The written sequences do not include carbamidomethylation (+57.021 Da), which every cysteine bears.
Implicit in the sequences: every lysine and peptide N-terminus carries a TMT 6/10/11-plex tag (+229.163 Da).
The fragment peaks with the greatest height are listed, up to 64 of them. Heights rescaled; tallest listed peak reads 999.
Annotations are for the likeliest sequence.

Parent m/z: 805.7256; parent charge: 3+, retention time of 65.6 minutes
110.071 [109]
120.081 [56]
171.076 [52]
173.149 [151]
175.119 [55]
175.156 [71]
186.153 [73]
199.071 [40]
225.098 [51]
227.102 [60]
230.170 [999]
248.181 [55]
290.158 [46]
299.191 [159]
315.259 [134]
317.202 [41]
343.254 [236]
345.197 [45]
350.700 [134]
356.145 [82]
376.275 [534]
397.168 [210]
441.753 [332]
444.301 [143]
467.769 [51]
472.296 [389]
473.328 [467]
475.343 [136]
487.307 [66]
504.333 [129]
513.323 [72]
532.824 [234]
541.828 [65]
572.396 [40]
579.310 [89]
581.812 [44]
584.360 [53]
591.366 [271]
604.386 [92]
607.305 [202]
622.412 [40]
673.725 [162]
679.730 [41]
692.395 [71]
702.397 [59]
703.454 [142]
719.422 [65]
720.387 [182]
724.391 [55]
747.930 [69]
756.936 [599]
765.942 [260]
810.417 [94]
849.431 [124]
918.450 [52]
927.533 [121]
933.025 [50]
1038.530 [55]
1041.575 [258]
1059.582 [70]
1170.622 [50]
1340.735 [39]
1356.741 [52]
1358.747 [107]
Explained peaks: {"whole tag": 230.170, "y1": 376.275, "b1": 397.168, "y2-NH3": 487.307, "y2": 504.333, "a3": 579.310, "y3": 591.366, "b3": 607.305, "b4-H3PO4": 622.412, "a4": 692.395, "y4-NH3": 702.397, "y4": 719.422, "b4": 720.387, "b5": 849.431, "b6-H2O": 918.450}
Candidate sequences:
* S[+79.9663]PLIESTANMDNNQSQK [near certain]
Modifications: phosphorylation on S1 | Calculated monoisotopic mass: 2414.1555 Da | Precursor error: -0.2 ppm | Intensity explained: 34% | Backbone bonds with an ion: 8 of 16 | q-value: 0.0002 | Neutral mass: 2414.155 Da

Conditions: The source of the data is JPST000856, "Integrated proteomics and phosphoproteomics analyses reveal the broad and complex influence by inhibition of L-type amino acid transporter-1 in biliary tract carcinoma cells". Biological source: Homo sapiens. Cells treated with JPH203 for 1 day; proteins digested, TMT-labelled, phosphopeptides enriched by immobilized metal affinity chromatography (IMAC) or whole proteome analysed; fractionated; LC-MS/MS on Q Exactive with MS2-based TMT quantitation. Conditions of this sample: strain: HuCCT1; material: biliary tract cancer cells; extract: IMAC phosphopeptide enrichment. Digestion of the proteins employed trypsin. Instrument: Q Exactive.